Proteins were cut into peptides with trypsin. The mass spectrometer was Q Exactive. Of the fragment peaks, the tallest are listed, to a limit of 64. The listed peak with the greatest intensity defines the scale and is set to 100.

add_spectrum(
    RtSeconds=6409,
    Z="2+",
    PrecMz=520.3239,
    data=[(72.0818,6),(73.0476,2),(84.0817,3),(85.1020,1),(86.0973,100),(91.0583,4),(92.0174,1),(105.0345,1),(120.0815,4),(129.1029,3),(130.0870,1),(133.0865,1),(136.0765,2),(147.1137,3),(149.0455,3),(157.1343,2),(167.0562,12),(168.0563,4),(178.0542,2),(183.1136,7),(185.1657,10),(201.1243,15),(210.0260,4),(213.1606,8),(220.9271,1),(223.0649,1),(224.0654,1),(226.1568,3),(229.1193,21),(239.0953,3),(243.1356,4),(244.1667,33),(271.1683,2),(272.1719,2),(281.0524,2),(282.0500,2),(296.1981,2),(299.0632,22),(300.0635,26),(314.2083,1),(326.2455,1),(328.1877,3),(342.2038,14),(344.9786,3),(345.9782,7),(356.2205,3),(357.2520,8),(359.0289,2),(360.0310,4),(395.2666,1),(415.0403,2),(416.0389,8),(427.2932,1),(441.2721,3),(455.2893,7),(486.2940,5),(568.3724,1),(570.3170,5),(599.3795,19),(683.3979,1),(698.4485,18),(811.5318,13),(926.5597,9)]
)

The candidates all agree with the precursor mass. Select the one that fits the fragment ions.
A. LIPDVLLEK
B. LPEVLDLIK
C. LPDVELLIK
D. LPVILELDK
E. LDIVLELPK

E.

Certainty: secure, 99%
Marked peaks:
- 147.1137: y(1)
- 244.1667: y(2)
- 357.2520: y(3)
- 486.2940: y(4)
- 599.3795: y(5)
- 698.4485: y(6)
- 811.5318: y(7)
- 926.5597: y(8)
- 229.1193: b(2)
- 342.2038: b(3)
- 441.2721: b(4)
- 683.3979: b(6)
- 129.1029: y(1)-H2O
- 130.0870: y(1)-NH3
- 226.1568: y(2)-H2O
- 201.1243: a(2)
- 314.2083: a(3)
- 185.1657: int. IV-CO
- 213.1606: int. IV
- 243.1356: int. LE
- 326.2455: int. IVL
- 328.1877: int. DIV
- 356.2205: int. LEL
- 455.2893: int. IVLE
- 72.0818: imm(V)
- 84.0817: imm(K-NH3)
- 86.0973: imm(L/I)